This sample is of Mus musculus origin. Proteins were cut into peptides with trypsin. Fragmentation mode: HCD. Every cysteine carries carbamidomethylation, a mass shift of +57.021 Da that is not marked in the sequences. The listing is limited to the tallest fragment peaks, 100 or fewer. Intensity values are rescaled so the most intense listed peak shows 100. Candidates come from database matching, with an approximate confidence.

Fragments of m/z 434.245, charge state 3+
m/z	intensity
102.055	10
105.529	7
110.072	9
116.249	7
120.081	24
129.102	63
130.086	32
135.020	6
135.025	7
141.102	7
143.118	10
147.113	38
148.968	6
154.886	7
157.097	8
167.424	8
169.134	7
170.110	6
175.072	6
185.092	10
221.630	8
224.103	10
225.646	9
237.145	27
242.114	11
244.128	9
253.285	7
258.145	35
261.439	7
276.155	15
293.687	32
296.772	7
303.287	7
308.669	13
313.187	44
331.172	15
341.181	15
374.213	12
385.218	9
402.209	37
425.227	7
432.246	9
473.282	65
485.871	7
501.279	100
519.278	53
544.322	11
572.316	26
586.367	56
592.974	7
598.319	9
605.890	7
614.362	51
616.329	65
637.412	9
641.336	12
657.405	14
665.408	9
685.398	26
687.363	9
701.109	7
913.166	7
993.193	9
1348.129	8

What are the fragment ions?
147.113 y_1+, 276.155 y_2+, 432.246 y_4+, 519.278 y_5+, 616.329 y_6+, 308.669 y_6++, 687.363 y_7+, 175.072 b_2+, 331.172 b_3+, 402.209 b_4+, 501.279 b_5+, 614.362 b_6+, 685.398 b_7+, 129.102 y_1-H2O+, 130.086 y_1-NH3+, 258.145 y_2-H2O+, 598.319 y_6-H2O+, 374.213 a_4+, 473.282 a_5+, 586.367 a_6+, 657.405 a_7+, 157.097 internal GV, 185.092 internal PS, 224.103 internal PSG-H2O, 242.114 internal PSG, 244.128 internal SGV, 341.181 internal PSGV, 102.055 imm. E

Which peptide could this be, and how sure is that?
SSRAVIAPSGVEK
Estimated confidence: 99%

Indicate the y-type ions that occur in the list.
y1, y2, y4, y5, y6 and y7.